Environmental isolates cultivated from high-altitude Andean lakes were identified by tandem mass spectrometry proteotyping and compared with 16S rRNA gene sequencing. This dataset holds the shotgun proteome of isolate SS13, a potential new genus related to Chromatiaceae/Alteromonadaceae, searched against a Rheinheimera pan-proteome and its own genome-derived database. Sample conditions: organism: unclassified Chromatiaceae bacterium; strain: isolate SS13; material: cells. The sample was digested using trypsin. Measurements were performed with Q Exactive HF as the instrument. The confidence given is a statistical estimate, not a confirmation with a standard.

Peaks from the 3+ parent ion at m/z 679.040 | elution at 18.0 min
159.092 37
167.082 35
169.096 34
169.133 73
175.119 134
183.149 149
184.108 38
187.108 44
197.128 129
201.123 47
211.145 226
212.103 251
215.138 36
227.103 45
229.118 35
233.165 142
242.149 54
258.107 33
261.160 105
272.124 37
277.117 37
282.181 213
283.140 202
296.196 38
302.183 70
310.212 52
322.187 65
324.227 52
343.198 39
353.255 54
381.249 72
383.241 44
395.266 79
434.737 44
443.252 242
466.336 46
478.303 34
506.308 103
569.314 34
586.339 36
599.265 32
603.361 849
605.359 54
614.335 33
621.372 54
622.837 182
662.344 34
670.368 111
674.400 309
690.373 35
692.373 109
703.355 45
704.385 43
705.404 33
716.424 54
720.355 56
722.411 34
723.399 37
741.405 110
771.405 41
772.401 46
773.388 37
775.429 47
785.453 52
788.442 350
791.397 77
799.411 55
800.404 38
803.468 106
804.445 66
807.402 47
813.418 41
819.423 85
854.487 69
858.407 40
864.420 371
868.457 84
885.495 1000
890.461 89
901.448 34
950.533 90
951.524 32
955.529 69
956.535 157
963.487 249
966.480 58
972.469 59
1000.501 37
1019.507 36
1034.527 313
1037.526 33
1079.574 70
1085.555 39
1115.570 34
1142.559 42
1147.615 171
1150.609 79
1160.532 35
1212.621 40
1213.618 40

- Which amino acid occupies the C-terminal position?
  Arginine, R.

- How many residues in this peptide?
  The peptide is 18 residues long.

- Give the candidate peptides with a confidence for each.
  IFVKDISFEAPNAPAIFR (very strong, 99%)

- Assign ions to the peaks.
  internal AP at 169.096 | y1 at 175.119 | internal PN-28 at 184.108 | internal IS at 201.123 | internal PN at 212.103 | internal DI at 229.118 | a2 at 233.165 | b2 at 261.160 | internal FE at 277.117 | internal PAI at 282.181 | internal APN at 283.140 | y2 at 322.187 | internal VKD at 343.198 | y8-17(2+) at 434.737 | y8(2+) at 443.252 | y4 at 506.308 | y5-17 at 586.339 | y6 at 674.400 | b7-18 at 785.453 | y7 at 788.442 | b7 at 803.468 | y8 at 885.495 | b8 at 950.533 | y9 at 956.535 | b9 at 1079.574 | b10 at 1150.609
Probably mixed in: VPVLPESVADATIATWHVK (3+), giving b2 at 197.128 | b3 at 296.196 | y3 at 383.241 | y5 at 670.368 | b7 at 722.411 | y6 at 741.405 | y7 at 854.487